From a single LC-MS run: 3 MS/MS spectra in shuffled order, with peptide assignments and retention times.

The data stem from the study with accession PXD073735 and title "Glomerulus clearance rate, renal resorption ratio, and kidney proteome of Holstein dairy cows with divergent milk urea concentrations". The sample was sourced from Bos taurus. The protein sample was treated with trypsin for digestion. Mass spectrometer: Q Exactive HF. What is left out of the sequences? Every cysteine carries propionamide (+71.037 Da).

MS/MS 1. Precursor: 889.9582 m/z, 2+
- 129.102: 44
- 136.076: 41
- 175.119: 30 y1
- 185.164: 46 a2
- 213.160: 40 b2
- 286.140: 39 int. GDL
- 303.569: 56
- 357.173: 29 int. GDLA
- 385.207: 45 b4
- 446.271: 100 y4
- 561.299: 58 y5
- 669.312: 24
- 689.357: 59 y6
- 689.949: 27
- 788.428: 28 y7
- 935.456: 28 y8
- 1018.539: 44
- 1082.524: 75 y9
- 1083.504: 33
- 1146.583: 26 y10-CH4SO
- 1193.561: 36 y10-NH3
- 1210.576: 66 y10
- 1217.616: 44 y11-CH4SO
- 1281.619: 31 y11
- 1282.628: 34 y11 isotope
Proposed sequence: IVGDLAQFM[Oxidation]VQN[Deamidated]GLTR, 99%
Retention time: 69.4 min

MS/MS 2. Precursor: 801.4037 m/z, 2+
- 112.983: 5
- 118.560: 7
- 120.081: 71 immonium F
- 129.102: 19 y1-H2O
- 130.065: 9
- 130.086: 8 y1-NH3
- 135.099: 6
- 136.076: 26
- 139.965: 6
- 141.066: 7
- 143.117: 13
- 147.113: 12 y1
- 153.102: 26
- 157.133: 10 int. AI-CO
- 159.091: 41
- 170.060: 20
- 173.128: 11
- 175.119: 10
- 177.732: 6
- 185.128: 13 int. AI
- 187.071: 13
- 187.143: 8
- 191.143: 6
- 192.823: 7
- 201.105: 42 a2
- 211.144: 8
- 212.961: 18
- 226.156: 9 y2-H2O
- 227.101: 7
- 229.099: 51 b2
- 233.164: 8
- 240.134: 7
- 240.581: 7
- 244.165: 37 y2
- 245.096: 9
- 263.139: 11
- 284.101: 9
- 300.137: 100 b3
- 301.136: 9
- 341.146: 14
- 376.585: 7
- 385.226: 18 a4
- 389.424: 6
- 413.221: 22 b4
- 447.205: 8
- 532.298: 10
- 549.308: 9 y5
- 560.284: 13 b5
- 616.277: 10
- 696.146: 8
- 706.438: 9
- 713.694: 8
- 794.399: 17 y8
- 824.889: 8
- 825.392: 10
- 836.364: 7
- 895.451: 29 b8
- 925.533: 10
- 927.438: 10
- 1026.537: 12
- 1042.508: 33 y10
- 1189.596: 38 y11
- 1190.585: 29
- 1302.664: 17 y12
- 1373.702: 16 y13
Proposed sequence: PMAIFFTSGTTGFPK, 99%
Retention time: 75.5 min

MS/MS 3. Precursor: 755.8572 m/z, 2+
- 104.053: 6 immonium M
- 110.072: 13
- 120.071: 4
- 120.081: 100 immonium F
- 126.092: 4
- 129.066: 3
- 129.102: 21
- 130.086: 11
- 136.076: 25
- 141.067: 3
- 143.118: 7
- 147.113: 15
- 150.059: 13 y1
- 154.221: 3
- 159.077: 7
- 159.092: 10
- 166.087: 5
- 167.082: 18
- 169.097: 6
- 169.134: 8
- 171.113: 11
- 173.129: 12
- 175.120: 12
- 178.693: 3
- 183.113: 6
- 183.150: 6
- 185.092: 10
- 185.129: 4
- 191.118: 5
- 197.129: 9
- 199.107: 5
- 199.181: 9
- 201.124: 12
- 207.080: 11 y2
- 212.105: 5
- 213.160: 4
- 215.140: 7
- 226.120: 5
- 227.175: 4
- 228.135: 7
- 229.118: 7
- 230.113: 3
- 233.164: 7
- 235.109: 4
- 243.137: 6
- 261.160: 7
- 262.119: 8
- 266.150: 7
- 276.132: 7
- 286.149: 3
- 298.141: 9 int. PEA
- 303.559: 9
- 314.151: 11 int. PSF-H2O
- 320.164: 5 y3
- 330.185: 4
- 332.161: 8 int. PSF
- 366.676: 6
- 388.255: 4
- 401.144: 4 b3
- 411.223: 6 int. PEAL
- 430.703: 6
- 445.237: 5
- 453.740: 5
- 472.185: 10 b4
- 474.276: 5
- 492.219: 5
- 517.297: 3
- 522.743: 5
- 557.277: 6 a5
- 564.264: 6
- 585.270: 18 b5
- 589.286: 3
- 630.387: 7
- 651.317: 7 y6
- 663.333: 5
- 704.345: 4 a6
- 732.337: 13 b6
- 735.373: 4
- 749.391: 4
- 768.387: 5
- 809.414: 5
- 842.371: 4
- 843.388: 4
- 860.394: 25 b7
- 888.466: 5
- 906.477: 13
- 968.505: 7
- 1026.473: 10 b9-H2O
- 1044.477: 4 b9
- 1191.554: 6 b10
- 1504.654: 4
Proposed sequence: CPEALFQPSFLGM, 99%
Retention time: 83.5 min